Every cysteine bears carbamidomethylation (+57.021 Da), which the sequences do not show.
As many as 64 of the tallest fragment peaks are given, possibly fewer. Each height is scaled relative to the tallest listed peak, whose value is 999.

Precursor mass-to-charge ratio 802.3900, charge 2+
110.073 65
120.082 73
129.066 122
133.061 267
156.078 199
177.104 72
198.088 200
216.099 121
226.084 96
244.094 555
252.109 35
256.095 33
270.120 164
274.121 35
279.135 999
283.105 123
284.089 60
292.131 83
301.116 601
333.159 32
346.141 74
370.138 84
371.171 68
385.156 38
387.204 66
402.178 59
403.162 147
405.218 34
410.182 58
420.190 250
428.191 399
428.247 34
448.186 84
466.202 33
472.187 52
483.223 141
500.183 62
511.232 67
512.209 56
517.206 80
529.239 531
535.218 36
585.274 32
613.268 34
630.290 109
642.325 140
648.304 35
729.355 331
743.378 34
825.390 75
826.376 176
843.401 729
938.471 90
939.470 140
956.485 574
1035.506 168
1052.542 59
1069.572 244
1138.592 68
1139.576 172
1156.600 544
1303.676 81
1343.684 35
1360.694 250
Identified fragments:
y1 +H: 156.078
y2 +N: 270.120
y3 +T: 371.171
y4 +G: 428.191
y5 +T: 529.239
y6 +L: 642.325
y7 +S: 729.355
y8 +N: 843.401
y9 +L: 956.485
y10 +L: 1069.572
y11 +S: 1156.600
y12 +F: 1303.676
y13 +G: 1360.694
b2 +N(deam)Q: 244.094
b3 +G: 301.116
b4 +F: 448.186
b5 +S: 535.218
b6 +L: 648.304
y2-H2O: 252.109
y4-H2O: 410.182
y5-H2O: 511.232
y5-NH3: 512.209
y8-H2O: 825.390
y8-NH3: 826.376
y9-H2O: 938.471
y10-NH3: 1052.542
y11-H2O: 1138.592
y11-NH3: 1139.576
b2-H2O: 226.084
b3-H2O: 283.105
b3-NH3: 284.089
b5-H2O: 517.206
b6-H2O: 630.290
b7-H2O: 743.378
a2: 216.099
a4: 420.190
internal GFS-H2O: 274.121
internal GFS: 292.131
internal QGF: 333.159
internal GFSL: 405.218
Imm-H: 110.073
Imm-F: 120.082
Leading candidate: N(deam)QGFSLLNSLTGTNH
Confidence: fair
Not ruled out: NQ(deam)GFSLLNSLTGTNH [speculative]
Localization is not certain.
Source protein: Alpha- and gamma-adaptin-binding protein p34 (AAGAB, Q6PD74)
Measured neutral mass: 1602.765 Da

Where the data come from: The sample is from Homo sapiens. For these spectra the fragmentation method was HCD.